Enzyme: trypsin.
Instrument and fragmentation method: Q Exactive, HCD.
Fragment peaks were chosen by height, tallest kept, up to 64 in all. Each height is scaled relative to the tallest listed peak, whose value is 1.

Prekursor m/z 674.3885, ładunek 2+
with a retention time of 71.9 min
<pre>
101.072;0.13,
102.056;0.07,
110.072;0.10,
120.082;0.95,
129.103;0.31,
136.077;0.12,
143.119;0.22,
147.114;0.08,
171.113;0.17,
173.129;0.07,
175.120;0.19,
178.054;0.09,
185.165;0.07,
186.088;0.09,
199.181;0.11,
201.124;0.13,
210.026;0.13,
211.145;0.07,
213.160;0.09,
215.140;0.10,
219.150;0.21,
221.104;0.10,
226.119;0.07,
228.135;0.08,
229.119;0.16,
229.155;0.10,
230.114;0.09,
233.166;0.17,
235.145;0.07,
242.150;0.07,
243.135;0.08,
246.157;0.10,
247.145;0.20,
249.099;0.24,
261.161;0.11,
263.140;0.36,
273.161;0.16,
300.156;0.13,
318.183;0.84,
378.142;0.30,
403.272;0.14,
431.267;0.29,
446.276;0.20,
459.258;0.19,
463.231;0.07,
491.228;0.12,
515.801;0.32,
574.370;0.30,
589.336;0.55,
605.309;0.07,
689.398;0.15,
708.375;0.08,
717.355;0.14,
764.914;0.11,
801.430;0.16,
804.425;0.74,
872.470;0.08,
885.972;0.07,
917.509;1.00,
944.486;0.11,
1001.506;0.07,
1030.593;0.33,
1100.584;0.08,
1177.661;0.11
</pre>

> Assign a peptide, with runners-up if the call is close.
GLFIIDDKGTLR
Reliability: 0.99

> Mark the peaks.
120.08: immonium F; 143.12: a2; 171.11: b2; 175.12: y1; 201.12: int. ID-CO; 215.14: int. TL; 229.12: int. ID; 233.17: int. LF-CO; 261.16: int. LF; 318.18: b3; 403.27: a4; 431.27: b4; 446.28: y4; 459.26: y8^2; 515.80: y9^2; 574.37: y5; 589.34: y10^2; 689.40: y6; 804.43: y7; 917.51: y8; 1030.59: y9; 1177.66: y10